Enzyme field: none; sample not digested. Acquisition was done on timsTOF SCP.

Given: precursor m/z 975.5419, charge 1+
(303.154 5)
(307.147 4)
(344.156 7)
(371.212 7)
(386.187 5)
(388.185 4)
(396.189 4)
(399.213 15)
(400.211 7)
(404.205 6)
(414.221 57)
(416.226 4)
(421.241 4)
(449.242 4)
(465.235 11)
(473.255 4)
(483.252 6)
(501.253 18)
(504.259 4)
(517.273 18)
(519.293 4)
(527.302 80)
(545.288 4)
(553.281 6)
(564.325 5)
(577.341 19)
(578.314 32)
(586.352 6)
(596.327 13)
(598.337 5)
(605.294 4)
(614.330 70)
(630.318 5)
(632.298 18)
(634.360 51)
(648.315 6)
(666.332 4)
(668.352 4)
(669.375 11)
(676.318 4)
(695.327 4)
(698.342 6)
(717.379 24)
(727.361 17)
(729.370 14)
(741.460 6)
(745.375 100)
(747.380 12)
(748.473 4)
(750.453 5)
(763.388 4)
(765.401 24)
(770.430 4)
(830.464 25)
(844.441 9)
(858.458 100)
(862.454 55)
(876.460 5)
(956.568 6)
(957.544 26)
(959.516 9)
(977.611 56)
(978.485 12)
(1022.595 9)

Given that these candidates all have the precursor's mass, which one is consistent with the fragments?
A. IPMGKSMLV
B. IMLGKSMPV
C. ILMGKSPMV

Chosen: A (IPMGKSMLV).

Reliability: confident
Assignments: 414.221 -> internal PMGK | 449.242 -> y4 | 501.253 -> internal PMGKS | 527.302 -> b5 | 577.341 -> y5 | 596.327 -> b6-H2O | 614.330 -> b6 | 632.298 -> internal PMGKSM | 634.360 -> y6 | 717.379 -> a7 | 727.361 -> b7-H2O | 745.375 -> b7 | 765.401 -> y7 | 830.464 -> a8 | 844.441 -> y8-H2O | 858.458 -> b8 | 862.454 -> y8